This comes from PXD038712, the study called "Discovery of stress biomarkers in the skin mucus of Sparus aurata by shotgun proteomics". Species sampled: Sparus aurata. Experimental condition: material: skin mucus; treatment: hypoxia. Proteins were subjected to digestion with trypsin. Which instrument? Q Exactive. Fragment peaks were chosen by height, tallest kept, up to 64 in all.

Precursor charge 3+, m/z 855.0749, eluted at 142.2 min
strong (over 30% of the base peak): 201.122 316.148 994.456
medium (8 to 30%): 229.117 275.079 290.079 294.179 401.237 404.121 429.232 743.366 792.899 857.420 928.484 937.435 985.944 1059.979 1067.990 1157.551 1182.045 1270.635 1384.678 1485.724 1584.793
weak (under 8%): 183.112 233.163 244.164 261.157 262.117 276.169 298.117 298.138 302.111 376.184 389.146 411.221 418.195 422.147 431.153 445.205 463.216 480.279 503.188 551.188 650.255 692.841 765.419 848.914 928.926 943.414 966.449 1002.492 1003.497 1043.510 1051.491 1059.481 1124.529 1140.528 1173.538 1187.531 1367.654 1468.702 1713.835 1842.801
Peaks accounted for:
  294.179 y2
  480.279 y4
  765.419 y6
  928.484 y7
  1043.510 y8
  1157.551 y9
  1270.635 y10
  1384.678 y11
  692.841 y11^2
  1485.724 y12
  743.366 y12^2
  1584.793 y13
  792.899 y13^2
  1713.835 y14
  857.420 y14^2
  937.435 y15^2
  994.456 y16^2
  1067.990 y17^2
  1124.529 y18^2
  1182.045 y19^2
  201.122 b2
  316.148 b3
  429.232 b4
  276.169 y2-H2O
  1140.528 y9-NH3
  1367.654 y11-NH3
  1468.702 y12-NH3
  848.914 y14-NH3^2
  928.926 y15-NH3^2
  985.944 y16-NH3^2
  1059.481 y17-NH3^2
  1173.538 y19-NH3^2
  183.112 b2-H2O
  298.138 b3-H2O
  411.221 b4-H2O
  401.237 a4
  229.117 LD internal
  233.163 LF-CO internal
  261.157 LF internal
  262.117 FN internal
  275.079 NC(+57.02) internal
  290.079 C(+57.02)E internal
  376.184 DLF internal
  389.146 C(+57.02)EV internal
  404.121 NC(+57.02)E internal
  422.147 FNC(+57.02) internal
  463.216 ESVF internal
  503.188 NC(+57.02)EV internal
  551.188 FNC(+57.02)E internal
  1059.979 y17-NH3^2 iso1
Peptide: SLDLFNC(+57.02)EVTNLNDYRESVFK (99%)
Mods: carbamidomethylation on C7; Chemical formula: C112H171N29O38S; Calculated mass: 2562.2061 Da; Intensity explained: 92%; Bond coverage: 16 of 20; From protein: Acidic leucine-rich nuclear phosphoprotein 32 family member (ANP32B, A0A671WNV3); Position in protein: 118-138; Observed mass: 2562.203 Da; Order not shown by the fragments: S1-L2, R16-E17, S18-V19, F20-K21